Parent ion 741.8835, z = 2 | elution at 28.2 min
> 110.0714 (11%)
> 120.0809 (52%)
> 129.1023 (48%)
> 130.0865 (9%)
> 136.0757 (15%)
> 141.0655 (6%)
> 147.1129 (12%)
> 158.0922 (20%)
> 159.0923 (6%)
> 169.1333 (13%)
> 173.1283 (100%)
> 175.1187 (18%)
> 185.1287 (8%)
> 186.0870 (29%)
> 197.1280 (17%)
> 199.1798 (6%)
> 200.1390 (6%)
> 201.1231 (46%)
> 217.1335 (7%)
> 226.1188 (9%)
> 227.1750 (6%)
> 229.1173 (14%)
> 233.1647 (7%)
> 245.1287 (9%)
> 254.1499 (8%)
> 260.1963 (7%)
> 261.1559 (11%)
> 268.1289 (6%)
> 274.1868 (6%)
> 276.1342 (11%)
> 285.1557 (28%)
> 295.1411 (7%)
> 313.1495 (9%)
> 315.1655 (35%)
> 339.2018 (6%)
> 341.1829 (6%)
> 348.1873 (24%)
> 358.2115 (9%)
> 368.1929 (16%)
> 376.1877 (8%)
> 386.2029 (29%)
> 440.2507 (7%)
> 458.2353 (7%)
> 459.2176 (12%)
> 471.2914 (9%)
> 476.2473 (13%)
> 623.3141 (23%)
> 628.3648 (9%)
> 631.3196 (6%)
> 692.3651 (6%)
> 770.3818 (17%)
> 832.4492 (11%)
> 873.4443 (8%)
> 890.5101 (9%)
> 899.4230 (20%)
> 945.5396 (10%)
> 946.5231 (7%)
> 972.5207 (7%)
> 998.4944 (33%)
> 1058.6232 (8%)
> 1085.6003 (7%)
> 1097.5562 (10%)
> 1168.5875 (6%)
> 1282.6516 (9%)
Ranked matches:
1. TVNAVVEFFQSNK 0.99
Modifications: none | Chemical formula: C67H103N17O21 | Error: +0.7 ppm | Share of listed intensity explained: 68% | Bond coverage: 11 of 12 | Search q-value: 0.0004 | Organism: Homo sapiens | Residues the ladder does not order: T1-V2
Fragment matches:
173.13  a2
120.08  F immonium
129.10  y1-H2O
201.12  b2
315.17  b3
998.49  y8
186.09  internal NA
386.20  b4
285.16  internal VNA
348.19  y3
623.31  y5
899.42  y7
158.09  internal NA-CO
770.38  y6
368.19  b4-H2O
229.12  internal VE
476.25  y4
459.22  y4-NH3
147.11  y1
261.16  y2
276.13  internal FQ
1097.56  y9
1282.65  y11
130.09  y1-NH3
376.19  internal VEF
458.24  y4-H2O
295.14  internal FF
1168.59  y10

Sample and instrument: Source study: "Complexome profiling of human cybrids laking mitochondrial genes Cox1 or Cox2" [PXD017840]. The sample was sourced from Homo sapiens. Experimental condition: run type: fraction series; strain: 143B osteosarcoma-derived cybrid; genotype: lacking mitochondrial MT-CO1 (Cox1); extract: blue-native gel slice, in-gel tryptic digest; fraction: 31. Digestion of the proteins employed trypsin. Instrument used: Q Exactive. Fragmentation used: HCD.